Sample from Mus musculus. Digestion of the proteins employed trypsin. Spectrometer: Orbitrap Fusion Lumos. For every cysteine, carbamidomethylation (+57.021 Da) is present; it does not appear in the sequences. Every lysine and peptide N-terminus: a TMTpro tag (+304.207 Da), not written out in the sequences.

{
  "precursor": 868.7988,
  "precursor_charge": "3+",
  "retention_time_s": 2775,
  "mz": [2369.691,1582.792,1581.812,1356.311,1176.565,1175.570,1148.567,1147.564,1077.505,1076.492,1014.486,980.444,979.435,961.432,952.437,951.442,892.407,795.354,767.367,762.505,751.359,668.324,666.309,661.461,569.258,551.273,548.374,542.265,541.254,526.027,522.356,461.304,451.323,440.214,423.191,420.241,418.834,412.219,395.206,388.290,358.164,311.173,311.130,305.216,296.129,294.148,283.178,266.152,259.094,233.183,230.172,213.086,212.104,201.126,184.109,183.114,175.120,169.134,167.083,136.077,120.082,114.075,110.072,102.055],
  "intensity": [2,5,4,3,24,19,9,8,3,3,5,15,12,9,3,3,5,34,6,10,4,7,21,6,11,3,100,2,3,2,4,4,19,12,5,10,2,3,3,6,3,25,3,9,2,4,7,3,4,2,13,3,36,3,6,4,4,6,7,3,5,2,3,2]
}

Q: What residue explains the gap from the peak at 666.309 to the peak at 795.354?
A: The observed gap, 129.045, agrees with the residue mass of glutamate (E), 129.043.

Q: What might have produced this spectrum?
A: DMDEPSPVPNVEEVTLPK (0.99)

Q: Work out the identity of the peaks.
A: 102.055 = E immonium; 183.114 = VT-18 internal; 184.109 = PN-28 internal; 201.126 = VT internal; 212.104 = PN internal; 259.094 = EE internal; 305.216 = intact tag; 311.173 = VPN internal; 358.164 = VEE internal; 420.241 = b1; 440.214 = PNVE internal; 451.323 = y1; 548.374 = y2; 569.258 = PNVEE internal; 661.461 = y3; 666.309 = b3; 668.324 = PNVEEV internal; 762.505 = y4; 795.354 = b4; 892.407 = b5; 951.442 = a6; 952.437 = a6 M+1; 961.432 = b6-18; 979.435 = b6; 1076.492 = b7; 1147.564 = a8; 1148.567 = a8 M+1; 1175.570 = b8; 1176.565 = b8 M+1

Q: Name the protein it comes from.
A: SWI/SNF complex subunit SMARCC2 (Smarcc2, Q6PDG5), residues 342 to 359.

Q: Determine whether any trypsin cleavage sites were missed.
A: No.